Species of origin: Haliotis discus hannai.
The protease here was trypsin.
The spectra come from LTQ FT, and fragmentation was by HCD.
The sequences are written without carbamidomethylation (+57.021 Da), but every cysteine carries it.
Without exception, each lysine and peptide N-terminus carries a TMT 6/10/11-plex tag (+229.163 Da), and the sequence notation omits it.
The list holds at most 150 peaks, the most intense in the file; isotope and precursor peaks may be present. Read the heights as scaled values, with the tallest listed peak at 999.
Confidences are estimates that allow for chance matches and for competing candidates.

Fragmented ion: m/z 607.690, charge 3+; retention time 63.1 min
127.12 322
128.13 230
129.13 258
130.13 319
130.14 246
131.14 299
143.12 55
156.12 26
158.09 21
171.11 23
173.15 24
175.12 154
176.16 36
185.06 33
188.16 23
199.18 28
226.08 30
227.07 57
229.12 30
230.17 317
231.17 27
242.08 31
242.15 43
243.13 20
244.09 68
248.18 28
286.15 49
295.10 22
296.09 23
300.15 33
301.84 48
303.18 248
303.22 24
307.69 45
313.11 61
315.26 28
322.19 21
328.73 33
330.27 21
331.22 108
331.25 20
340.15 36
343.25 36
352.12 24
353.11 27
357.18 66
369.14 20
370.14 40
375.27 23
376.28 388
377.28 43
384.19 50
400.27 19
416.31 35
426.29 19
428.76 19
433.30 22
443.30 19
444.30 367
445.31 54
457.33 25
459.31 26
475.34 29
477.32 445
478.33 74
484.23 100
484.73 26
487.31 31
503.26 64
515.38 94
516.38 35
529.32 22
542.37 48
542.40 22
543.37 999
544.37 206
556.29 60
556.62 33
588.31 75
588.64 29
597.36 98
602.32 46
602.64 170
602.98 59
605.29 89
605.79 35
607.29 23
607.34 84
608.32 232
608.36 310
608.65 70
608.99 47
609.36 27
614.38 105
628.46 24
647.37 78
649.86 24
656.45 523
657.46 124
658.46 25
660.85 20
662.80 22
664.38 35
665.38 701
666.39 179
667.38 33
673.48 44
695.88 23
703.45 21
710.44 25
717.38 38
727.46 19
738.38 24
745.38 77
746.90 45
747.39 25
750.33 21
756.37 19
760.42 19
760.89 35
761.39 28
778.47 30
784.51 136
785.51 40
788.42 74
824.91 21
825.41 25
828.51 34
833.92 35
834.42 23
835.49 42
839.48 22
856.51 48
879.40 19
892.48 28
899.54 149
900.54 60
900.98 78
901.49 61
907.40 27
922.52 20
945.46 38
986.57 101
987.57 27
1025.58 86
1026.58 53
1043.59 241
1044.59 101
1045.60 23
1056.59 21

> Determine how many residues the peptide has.
Number of residues: 13.

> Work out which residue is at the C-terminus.
Lysine [K].

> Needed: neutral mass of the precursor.
1820.048 Da, which is the difference m/z − 1.00728 multiplied by 3.

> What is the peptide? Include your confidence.
TLVIQDSGIGMTK - near certain, 99%

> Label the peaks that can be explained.
127.12 (reporter), 128.13 (reporter), 129.13 (reporter), 130.13 (reporter), 130.14 (reporter), 131.14 (reporter), 143.12 (int. GI-CO), 171.11 (int. GI), 230.17 (whole tag), 231.17 (whole tag M+1), 242.15 (int. IQ), 244.09 (int. QD), 303.22 (a1), 331.22 (b1), 357.18 (int. IQD), 376.28 (y1), 377.28 (y1 M+1), 416.31 (a2), 426.29 (b2-H2O), 444.30 (b2), 445.31 (b2 M+1), 459.31 (y2-H2O), 477.32 (y2), 478.33 (y2 M+1), 515.38 (a3), 516.38 (a3 M+1), 543.37 (b3), 544.37 (b3 M+1), 628.46 (a4), 647.37 (y4-H2O), 656.45 (b4), 657.46 (b4 M+1), 658.46 (b4 M+2), 665.38 (y4), 666.39 (y4 M+1), 667.38 (y4 M+2), 778.47 (y5), 784.51 (b5), 785.51 (b5 M+1), 835.49 (y6), 899.54 (b6), 900.54 (b6 M+1), 922.52 (y7), 986.57 (b7), 987.57 (b7 M+1), 1025.58 (b8-H2O), 1026.58 (b8-H2O M+1), 1043.59 (b8), 1044.59 (b8 M+1), 1045.60 (b8 M+2)